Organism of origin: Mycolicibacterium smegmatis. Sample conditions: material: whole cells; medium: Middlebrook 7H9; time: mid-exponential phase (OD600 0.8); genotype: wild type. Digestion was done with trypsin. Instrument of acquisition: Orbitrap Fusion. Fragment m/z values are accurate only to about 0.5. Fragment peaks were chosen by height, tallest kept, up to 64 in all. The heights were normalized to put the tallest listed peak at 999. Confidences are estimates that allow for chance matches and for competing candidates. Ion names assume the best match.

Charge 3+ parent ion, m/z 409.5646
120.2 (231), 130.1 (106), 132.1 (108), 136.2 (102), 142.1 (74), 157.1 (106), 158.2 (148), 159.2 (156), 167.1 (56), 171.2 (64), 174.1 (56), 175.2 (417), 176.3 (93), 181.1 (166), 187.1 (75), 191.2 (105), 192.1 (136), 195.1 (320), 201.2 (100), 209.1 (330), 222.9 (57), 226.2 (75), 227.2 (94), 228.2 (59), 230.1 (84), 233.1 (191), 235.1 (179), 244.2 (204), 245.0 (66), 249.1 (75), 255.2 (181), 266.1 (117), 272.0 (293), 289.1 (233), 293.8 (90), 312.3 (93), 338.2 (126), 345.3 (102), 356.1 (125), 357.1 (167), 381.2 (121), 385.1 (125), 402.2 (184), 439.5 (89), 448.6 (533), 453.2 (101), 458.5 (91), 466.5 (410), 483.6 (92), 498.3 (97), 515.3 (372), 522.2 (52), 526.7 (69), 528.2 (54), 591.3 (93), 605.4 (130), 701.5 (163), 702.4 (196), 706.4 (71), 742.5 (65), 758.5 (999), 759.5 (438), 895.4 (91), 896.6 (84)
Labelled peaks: y6 = 758.5, y7++ = 448.6, y6 iso1 = 759.5, y1 = 175.2, y4 = 515.3, y2 = 289.1, imm(F) = 120.2, a2 = 233.1, y3 = 402.2, b4++ = 235.1, b6++ = 357.1, y5 = 701.5, imm(W) = 159.2, y3-NH3 = 385.1, y1-H2O = 157.1, y8++ = 483.6, y7 = 895.4, b9++ = 526.7
Leading candidate: IFAHGWLLNR [high]
Elemental formula: C59H87N17O12 | Cleavages seen: 8 of 9 | Precursor neutral mass: 1225.672 Da | Residues whose order the peaks leave open: I1-F2